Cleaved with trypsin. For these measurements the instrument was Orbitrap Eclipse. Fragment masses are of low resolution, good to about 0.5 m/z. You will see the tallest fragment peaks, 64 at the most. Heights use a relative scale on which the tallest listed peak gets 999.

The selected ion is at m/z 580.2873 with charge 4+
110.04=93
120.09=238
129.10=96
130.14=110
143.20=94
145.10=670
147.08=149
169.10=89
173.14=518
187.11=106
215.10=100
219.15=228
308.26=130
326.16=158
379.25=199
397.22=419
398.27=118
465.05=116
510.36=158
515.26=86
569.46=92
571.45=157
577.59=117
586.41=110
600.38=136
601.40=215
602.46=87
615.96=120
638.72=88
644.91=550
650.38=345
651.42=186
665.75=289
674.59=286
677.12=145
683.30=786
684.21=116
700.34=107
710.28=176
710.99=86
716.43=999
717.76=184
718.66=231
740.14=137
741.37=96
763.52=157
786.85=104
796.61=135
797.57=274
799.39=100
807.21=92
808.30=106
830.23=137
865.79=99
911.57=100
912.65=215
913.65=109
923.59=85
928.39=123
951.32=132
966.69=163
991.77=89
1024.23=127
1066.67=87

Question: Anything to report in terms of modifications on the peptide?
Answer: No modifications to list.

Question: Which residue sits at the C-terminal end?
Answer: Lysine (K).

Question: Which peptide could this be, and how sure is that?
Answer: TAVDSDASHSPLATESLRDAFK [99%]

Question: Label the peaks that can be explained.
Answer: 147.08 y1, 1066.67 y9, 569.46 y10++, 674.59 y12++, 717.76 y13++, 830.23 y15++, 865.79 y16++, 577.59 y16+++, 966.69 y18++, 644.91 y18+++, 1024.23 y19++, 683.30 y19+++, 716.43 y20+++, 173.14 b2, 129.10 y1-H2O, 145.10 a2, 110.04 imm H, 120.09 imm F

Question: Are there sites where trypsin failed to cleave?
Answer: 1 missed, following R18.

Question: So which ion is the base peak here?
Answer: Ion y20+++ is the peak at m/z 716.43: the last 20 residues (VDSDASHSPLATESLRDAFK), charge 3+.

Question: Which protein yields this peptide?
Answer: Uncharacterized protein (TGME49_234270, S8GEH3), residues 1514 to 1535.